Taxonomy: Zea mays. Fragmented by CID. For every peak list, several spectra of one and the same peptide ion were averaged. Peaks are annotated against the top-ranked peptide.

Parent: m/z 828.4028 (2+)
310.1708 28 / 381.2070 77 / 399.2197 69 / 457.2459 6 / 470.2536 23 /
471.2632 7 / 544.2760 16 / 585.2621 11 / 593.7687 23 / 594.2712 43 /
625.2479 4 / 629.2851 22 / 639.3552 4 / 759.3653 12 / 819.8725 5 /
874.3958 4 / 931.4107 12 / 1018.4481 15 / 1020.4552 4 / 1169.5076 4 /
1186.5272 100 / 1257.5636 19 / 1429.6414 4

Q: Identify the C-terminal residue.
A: R, that is, arginine.

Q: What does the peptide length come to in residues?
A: 17 amino acid residues.

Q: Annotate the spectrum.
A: y(4) = 457.2459 | y(5) = 544.2760 | y(7) = 759.3653 | y(8) = 874.3958 | y(9) = 931.4107 | y(10) = 1018.4481 | y(12) = 1186.5272 | y(12)++ = 593.7687 | y(13) = 1257.5636 | y(13)++ = 629.2851 | y(15) = 1429.6414 | b(4) = 399.2197 | b(5) = 470.2536 | y(12)-NH3 = 1169.5076 | y(12)-NH3++ = 585.2621 | b(3)-H2O = 310.1708 | b(4)-H2O = 381.2070 | precursor-NH3++ = 819.8725 | b(5) iso1 = 471.2632

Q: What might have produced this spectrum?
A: {"(ac)-ALTAAPASGDSQSGPQR": "99%"}

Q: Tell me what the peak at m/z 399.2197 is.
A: m/z 399.2197, ion b(4), the first 4 residues (ALTA), charge 1+.